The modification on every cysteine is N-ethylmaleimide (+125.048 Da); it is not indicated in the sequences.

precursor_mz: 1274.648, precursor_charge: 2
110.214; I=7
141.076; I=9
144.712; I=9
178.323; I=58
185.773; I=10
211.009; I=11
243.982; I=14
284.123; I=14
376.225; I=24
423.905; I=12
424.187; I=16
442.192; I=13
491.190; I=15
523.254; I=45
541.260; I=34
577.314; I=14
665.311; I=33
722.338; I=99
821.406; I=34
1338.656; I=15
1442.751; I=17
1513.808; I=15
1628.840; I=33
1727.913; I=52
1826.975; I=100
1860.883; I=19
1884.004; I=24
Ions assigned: {"y6+": 665.311, "y7+ +G": 722.338, "y8+ +V": 821.406, "y19+": 1860.883, "b3+ +VLY": 376.225, "b15+": 1442.751, "b16+ +A": 1513.808, "b17+ +D": 1628.840, "b18+ +V": 1727.913, "b19+ +V": 1826.975, "b20+ +G": 1884.004, "int GPE": 284.123}
Assignment: VLYLGAASGTSVSHVADVVGPEGTVY
P(correct): 0.90
Elemental formula: C114H178N28O38 | Calculated mass: 2547.2857 Da | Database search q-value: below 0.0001 | Order taken from the database: V1-Y3, L4-A7, S8-V15, P21-Y26

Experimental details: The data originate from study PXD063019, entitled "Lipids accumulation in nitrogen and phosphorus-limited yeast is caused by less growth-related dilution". The study covers Yarrowia lipolytica and Rhodotorula toruloides. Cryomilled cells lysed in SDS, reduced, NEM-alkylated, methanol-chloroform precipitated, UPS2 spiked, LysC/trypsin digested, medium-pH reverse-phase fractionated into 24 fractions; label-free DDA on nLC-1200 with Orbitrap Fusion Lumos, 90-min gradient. Conditions of this sample: strain: IFO0880; material: cells; method: label-free data-dependent acquisition, Orbitrap Fusion Lumos. Proteins were subjected to digestion with trypsin. Which fragmentation method? HCD.